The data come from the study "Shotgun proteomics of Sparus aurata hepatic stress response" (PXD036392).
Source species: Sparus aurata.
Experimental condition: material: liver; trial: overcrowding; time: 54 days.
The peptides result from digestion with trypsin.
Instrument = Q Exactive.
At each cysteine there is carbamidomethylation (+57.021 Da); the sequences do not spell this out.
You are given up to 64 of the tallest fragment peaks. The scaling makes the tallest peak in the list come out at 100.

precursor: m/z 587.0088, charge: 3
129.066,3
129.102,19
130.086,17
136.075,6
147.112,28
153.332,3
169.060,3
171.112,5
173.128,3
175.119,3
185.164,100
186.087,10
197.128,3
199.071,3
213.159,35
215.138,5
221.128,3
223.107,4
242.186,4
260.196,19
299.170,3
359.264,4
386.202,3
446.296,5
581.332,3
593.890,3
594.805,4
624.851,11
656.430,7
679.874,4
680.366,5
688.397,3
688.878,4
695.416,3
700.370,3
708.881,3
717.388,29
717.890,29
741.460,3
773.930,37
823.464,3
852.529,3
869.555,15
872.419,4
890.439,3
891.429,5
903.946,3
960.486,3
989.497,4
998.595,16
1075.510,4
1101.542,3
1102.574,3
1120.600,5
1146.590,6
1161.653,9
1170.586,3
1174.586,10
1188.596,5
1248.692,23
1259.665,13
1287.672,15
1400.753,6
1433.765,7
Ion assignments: 147.112 y1, 260.196 y2, 359.264 y3, 446.296 y4, 656.430 y6, 869.555 y8, 998.595 y9, 1161.653 y10, 581.332 y10^2+, 1248.692 y11, 624.851 y11^2+, 688.878 y12^2+, 1433.765 y13, 717.388 y13^2+, 773.930 y14^2+, 823.464 y15^2+, 213.159 b2, 1400.753 b13, 129.102 y1-H2O, 130.086 y1-NH3, 242.186 y2-H2O, 215.138 y4-NH3^2+, 852.529 y8-NH3, 679.874 y12-H2O^2+, 680.366 y12-NH3^2+, 708.881 y13-NH3^2+, 185.164 a2, 171.112 int(IG), 186.087 int(GQ), 299.170 int(IGQ), 386.202 int(IGQS), 136.075 imm Y, 717.890 y13^2+ M+1
ID: IVIGQSYEGRPLSVLK, probability 99%
Mods: none; Formula: C80H135N21O23; Share of listed intensity explained: 78%; Backbone bonds with an ion: 13 of 15; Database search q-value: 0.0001; Protein: Carboxypeptidase A1 (CPA1, A0A671V097); Neutral mass: 1758.005 Da; Order not fixed by the main ion series: G9-R10, P11-L12